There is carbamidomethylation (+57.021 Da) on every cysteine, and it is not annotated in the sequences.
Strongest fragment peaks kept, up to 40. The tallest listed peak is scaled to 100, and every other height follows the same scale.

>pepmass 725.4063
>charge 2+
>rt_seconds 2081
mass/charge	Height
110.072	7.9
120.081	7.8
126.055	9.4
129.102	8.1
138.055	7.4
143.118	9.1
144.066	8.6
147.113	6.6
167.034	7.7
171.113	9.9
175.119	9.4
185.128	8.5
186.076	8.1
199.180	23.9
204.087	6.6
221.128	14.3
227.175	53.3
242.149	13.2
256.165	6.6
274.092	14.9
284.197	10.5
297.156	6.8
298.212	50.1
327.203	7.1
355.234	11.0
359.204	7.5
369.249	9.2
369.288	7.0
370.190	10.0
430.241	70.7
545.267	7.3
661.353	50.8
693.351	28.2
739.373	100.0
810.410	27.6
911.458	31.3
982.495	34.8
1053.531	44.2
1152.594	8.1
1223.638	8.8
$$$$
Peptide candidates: {"LLAVAATAPPDAPSR": "99%"}
Chemical formula: C64H108N18O20
Calculated monoisotopic mass: 1448.7987 Da
Explained intensity: 71%
Bonds covered: 11 of 14
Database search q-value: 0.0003
Observed mass: 1448.798 Da
Stretches of unproven order: P13-S14
Peak labels:
* 143.118 = int AV-CO
* 171.113 = int AV
* 175.119 = y1
* 185.128 = int LA
* 199.180 = a2
* 227.175 = b2
* 242.149 = int AVA
* 284.197 = int LAV
* 298.212 = b3
* 355.234 = int LAVA
* 359.204 = y3
* 370.190 = y7++
* 430.241 = y4
* 545.267 = y5
* 739.373 = y7
* 810.410 = y8
* 911.458 = y9
* 982.495 = y10
* 1053.531 = y11
* 1152.594 = y12
* 1223.638 = y13

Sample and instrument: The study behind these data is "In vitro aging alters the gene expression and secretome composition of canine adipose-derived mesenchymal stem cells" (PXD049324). Organism of origin: Canis lupus familiaris. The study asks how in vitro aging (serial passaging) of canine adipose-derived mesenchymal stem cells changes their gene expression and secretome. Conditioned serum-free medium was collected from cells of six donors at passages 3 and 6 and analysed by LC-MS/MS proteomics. The proteins underwent trypsin digestion. The instrument in this experiment was Q Exactive Plus.